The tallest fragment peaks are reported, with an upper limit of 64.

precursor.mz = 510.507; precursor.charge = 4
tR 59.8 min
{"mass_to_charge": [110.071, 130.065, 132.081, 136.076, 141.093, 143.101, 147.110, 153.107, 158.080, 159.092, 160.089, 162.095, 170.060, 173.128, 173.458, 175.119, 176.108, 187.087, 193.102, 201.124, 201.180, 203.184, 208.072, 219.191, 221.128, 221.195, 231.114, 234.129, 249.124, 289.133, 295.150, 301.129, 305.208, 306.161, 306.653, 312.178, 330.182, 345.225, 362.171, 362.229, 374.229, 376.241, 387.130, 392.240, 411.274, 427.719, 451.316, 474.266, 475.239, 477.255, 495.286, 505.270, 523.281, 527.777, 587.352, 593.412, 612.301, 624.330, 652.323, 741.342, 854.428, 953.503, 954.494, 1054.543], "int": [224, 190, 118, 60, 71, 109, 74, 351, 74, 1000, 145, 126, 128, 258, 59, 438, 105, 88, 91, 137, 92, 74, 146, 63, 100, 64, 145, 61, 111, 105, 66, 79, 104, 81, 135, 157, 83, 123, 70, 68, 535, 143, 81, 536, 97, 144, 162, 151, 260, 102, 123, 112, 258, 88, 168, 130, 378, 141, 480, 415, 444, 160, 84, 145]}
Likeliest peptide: (itraq8)-SMEWFTVIEHYHR
Probability: 0.99
Mods: an iTRAQ 8-plex tag on the N-terminus
Backbone bonds with an ion: 11 of 12
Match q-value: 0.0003
Observed mass: 2037.999 Da
Residues the ladder does not order: W4-F5
Peak annotations:
110.071 immonium H
136.076 immonium Y
159.092 immonium W
173.128 int(TV-CO)
175.119 y1+
201.124 int(TV)
221.128 int(FT-CO)
231.114 int(FT-H2O)
249.124 int(FT)
295.150 y2-NH3+
301.129 int(HY)
306.653 y4++
312.178 y2+
362.171 y5-H2O++
392.240 b1+
427.719 y6++
475.239 y3+
477.255 y7++
495.286 a2+
505.270 b2-H2O+
523.281 b2+
527.777 y8++
612.301 y4+
624.330 a3+
652.323 b3+
741.342 y5+
854.428 y6+
953.503 y7+
1054.543 y8+

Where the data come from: Taxonomy: Sus scrofa domesticus. The sample was digested using trypsin. Peptides were fragmented with HCD and the spectra were recorded on Orbitrap Fusion.